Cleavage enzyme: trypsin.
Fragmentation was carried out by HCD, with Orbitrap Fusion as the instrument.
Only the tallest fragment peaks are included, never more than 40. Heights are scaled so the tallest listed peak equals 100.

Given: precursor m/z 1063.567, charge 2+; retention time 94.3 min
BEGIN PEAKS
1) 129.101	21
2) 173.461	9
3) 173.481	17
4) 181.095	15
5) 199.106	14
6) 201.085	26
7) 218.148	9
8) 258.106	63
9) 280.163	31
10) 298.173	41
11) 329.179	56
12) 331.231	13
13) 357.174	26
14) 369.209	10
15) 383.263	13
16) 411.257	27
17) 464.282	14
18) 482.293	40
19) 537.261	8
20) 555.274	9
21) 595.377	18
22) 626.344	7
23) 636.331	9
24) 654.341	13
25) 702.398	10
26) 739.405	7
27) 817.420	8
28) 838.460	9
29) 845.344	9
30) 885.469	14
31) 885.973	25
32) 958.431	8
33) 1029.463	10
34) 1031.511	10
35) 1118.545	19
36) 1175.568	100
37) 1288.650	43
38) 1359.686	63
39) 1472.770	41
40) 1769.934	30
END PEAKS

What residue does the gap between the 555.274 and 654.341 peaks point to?
With a residue mass of 99.068, valine (V) matches the gap of 99.067.

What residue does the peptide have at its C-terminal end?
Lysine, i.e. K.

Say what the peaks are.
218.148: y2 +AK, 331.231: y3 +L, 702.398: y6 +EEI, 817.420: y7 +D, 1031.511: y9 +DV, 1118.545: y10 +S, 1175.568: y11 +G, 1288.650: y12 +I, 1359.686: y13 +A, 1472.770: y14 +I, 1769.934: y17 +PTV, 885.469: y17 2+, 201.085: b2 +AE, 258.106: b3 +G, 357.174: b4 +V, 555.274: b6 +PT, 654.341: b7 +V, 838.460: b9 +IA, 129.101: y1-H2O, 537.261: b6-H2O, 636.331: b7-H2O, 329.179: a4, 626.344: a7, 181.095: internal PT-H2O, 199.106: internal PT, 280.163: internal VPT-H2O, 298.173: internal VPT, 411.257: internal PTVI, 482.293: internal PTVIA, 595.377: internal PTVIAI, 885.973: y17 2+ 13C

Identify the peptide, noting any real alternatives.
AEGVPTVIAIGSDVDEEILAK (prob. 0.99)

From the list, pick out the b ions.
b2, b3, b4, b6, b7 and b9.

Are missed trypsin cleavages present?
No, none.

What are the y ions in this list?
y2, y3, y6, y7, y9, y10, y11, y12, y13, y14 and y17.

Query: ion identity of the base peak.
The peak at m/z 1175.568 belongs to y11, i.e. the last 11 residues (GSDVDEEILAK), charge 1+.